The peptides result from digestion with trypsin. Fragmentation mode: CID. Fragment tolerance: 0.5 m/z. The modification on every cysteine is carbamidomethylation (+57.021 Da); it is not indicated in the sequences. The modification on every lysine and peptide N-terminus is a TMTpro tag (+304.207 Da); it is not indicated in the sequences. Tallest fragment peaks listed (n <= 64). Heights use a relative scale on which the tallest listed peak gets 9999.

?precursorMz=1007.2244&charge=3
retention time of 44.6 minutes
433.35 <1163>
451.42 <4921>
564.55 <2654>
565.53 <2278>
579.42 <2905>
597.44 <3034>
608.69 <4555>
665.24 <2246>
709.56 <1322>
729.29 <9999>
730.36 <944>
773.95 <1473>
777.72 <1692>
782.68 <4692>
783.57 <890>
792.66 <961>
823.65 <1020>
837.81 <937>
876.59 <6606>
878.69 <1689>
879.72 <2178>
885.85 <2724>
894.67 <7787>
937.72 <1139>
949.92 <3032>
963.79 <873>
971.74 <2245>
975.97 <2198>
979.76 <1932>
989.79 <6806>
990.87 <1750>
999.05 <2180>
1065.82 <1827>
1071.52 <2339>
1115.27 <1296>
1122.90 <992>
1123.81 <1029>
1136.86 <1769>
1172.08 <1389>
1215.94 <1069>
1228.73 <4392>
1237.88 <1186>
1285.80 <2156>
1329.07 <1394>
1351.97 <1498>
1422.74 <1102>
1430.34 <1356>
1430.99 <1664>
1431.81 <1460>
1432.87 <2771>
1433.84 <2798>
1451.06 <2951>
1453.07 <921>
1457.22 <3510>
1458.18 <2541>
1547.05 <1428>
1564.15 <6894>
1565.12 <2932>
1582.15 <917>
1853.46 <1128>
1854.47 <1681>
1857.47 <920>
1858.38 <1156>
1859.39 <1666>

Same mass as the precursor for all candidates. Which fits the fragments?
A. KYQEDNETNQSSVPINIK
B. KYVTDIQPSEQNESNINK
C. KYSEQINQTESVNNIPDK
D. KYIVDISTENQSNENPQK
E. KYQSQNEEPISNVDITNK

B, that is, KYVTDIQPSEQNESNINK. Matching the b and y ions to the spectrum gives 7 for A, 18 for B, 3 for C, 3 for D and 5 for E.

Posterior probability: 0.99
Fragment annotation: 451.42 -> y1, 608.69 -> b5++, 665.24 -> b6++, 729.29 -> b7++, 777.72 -> b8++, 782.68 -> y11++, 792.66 -> y4, 837.81 -> y12-H2O++, 879.72 -> y5, 885.85 -> b10++, 949.92 -> b11++, 971.74 -> a3, 1071.52 -> b13++, 1122.90 -> y7, 1172.08 -> b15++, 1215.94 -> b5, 1329.07 -> b6, 1457.22 -> b7, 1458.18 -> b7 isotope, 1564.15 -> y11, 1565.12 -> y11 isotope